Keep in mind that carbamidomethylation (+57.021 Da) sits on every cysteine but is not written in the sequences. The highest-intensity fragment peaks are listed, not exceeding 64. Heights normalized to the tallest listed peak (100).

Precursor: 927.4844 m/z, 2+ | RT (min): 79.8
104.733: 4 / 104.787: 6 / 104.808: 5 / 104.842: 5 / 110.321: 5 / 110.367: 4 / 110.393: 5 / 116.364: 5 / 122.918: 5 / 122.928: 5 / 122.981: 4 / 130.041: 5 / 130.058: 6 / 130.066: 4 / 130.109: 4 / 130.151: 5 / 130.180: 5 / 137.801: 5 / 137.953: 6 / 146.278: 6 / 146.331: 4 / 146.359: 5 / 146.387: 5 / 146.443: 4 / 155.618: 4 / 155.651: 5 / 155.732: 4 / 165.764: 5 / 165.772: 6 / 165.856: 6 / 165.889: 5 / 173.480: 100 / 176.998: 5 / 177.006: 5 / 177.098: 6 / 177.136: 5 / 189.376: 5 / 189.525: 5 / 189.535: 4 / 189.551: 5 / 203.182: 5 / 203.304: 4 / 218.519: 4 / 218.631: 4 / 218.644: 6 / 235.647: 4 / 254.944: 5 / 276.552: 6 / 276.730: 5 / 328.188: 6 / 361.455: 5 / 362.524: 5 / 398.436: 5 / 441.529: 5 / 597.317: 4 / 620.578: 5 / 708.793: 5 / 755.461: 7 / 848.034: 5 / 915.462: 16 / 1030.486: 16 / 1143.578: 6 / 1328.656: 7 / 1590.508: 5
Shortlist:
1. IVDVVNALDGDGPITAER, high
PTMs: none
Elemental formula: C79H132N22O29
Error: +0.6 ppm
Cleavages seen: 5 of 17
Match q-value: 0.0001
Protein: Probable butyrate kinase (buk, Q72EF0)
Position in protein: 207-224
Organism: Nitratidesulfovibrio vulgaris
Order not fixed by the main ion series: I1-D3, N6-A7, G10-R18
Interpreted peaks: {"915.462": "y9", "1030.486": "y10", "1143.578": "y11", "1328.656": "y13", "328.188": "b3"}

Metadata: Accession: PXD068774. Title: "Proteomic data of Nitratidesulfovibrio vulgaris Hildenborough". Material from Nitratidesulfovibrio vulgaris str. Hildenborough was analysed. Sample conditions: strain: Hildenborough DSM 644; material: whole cell pellet; treatment: no sulfamethoxazole; dose: 0 µM; medium: hydrogen, acetate, sulfate; time: day 31, late stationary phase; extract: tryptic digest of crude extract. The digestion used trypsin. Note that the data were acquired on Orbitrap Fusion with HCD fragmentation.